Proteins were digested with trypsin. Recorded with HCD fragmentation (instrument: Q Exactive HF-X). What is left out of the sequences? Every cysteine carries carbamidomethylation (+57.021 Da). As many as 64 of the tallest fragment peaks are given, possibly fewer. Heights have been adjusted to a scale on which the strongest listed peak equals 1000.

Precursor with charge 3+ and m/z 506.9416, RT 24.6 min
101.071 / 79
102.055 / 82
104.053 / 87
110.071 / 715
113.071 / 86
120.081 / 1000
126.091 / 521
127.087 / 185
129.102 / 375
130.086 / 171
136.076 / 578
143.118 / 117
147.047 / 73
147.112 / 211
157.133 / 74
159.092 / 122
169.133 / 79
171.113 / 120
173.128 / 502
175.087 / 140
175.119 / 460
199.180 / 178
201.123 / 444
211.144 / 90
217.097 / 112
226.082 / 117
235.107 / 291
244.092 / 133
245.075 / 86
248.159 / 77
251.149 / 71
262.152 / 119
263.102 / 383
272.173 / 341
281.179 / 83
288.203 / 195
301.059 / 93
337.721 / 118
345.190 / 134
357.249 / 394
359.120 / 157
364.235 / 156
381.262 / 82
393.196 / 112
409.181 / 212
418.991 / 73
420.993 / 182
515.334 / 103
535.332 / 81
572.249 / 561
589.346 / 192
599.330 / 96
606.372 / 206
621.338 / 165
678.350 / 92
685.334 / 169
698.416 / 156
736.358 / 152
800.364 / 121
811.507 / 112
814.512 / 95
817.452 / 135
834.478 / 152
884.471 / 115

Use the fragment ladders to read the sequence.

The 3+ precursor ion, m/z 506.9416, has neutral mass 1517.803 Da.

The y ions, taken from the C-terminus, build up from water plus a proton (19.018):
y1 175.119: +156.101 = R
y2 262.152: +87.033 = S
y3 409.181: +147.029 = M(+15.99)
y4 572.249: +163.068 = Y
y5 685.334: +113.085 = L/I
y6 800.364: +115.030 = D
Last y ion to MH+: 718.45 = unidentified residues

b ladder from the N-terminus, baseline proton = 1.007:
b ion 364.235: +363.228 = unidentified residues
b ion 535.332: +171.097 = K(+43.01)
b ion 606.372: +71.040 = A
b ion 834.478: +228.106 = tentatively D + L/I, or E + V, or M + P, order unknown

Given the precursor mass, the b ion at 606.372 and the y ion at 800.364 break bonds that are 113.08 apart: L/I

Together the steps give (363.228 Da)K(carb)ALDLYM(ox)SR, with each open stretch written as its mass. Mass does not tell L from I, so L stands for either.

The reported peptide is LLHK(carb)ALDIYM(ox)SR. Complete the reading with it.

The gap of 363.228 is LLH, calculated 363.227.
Peptide mass: 1517.802 Da (calculated).

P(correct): 90%
Fragment annotation:
- y1+ +R, 175.119
- y2+ +S, 262.152
- y3+ +M(ox), 409.181
- y4+ +Y, 572.249
- y5+ +I, 685.334
- y6+ +D, 800.364
- b3+ +LLH, 364.235
- b4+ +K(carb), 535.332
- b5+ +A, 606.372
- b7+ +LD, 834.478
- y3-CH4SO+, 345.190
- y5-CH4SO+, 621.338
- y6-CH4SO+, 736.358
- b5-NH3+, 589.346
- b7-NH3+, 817.452
- a2+, 199.180
- imm(M), 104.053
- imm(H), 110.071
- imm(Y), 136.076